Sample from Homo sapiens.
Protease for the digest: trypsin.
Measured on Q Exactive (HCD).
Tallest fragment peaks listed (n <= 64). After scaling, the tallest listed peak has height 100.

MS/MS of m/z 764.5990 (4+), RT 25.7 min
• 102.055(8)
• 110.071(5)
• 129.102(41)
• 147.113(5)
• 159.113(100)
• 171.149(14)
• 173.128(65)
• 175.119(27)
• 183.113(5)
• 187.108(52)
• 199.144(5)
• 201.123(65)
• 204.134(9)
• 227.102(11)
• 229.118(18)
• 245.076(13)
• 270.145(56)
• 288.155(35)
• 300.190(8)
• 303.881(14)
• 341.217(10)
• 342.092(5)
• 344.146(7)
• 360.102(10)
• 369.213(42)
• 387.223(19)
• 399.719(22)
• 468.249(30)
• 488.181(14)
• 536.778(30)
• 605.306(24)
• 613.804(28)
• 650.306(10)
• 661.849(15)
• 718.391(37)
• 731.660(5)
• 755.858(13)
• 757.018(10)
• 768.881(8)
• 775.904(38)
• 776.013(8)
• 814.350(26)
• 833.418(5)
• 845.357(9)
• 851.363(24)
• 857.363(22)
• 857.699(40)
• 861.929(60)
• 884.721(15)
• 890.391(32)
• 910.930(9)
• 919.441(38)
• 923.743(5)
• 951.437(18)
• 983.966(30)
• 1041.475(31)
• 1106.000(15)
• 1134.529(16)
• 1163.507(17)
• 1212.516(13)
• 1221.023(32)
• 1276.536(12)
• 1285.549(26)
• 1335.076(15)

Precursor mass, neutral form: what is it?
The m/z less the proton mass (1.00728), all multiplied by 4, is 3054.367 Da.

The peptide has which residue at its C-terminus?
It is arginine (R).

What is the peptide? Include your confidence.
1) SVTVVEDDEDEDGDDLLHHHHVSGSRR (confidence 0.99)

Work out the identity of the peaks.
- 175.119: y1
- 399.719: y7++
- 468.249: y8++
- 536.778: y9++
- 605.306: y10++
- 661.849: y11++
- 718.391: y12++
- 775.904: y13++
- 833.418: y14++
- 861.929: y15++
- 919.441: y16++
- 983.966: y17++
- 1041.475: y18++
- 1106.000: y19++
- 1163.507: y20++
- 776.013: y20+++
- 1221.023: y21++
- 814.350: y21+++
- 1285.549: y22++
- 857.363: y22+++
- 1335.076: y23++
- 890.391: y23+++
- 187.108: b2
- 288.155: b3
- 387.223: b4
- 910.930: y16-NH3++
- 1212.516: y21-NH3++
- 1276.536: y22-H2O++
- 270.145: b3-H2O
- 369.213: b4-H2O
- 159.113: a2
- 171.149: internal VV-CO
- 173.128: internal VT-CO
- 183.113: internal VT-H2O
- 199.144: internal VV
- 201.123: internal VT
- 229.118: internal VE
- 245.076: internal ED
- 300.190: internal VTV
- 342.092: internal EDD-H2O
- 344.146: internal VED
- 360.102: internal EDD
- 102.055: imm(E)
- 110.071: imm(H)
- 857.699: y22+++ isotope

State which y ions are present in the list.
y1, y7, y8, y9, y10, y11, y12, y13, y14, y15, y16, y17, y18, y19, y20, y21, y22 and y23.

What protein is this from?
Isoform C of Prelamin-A/C (LMNA, P02545-2), residues 546 to 572.

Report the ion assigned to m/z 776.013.
It is y20+++ at m/z 776.013: the last 20 residues (DEDEDGDDLLHHHHVSGSRR), charge 3+.

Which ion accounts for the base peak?
The ion a2 gives the peak at m/z 159.113; it corresponds to the first 2 residues (SV), charge 1+, minus CO.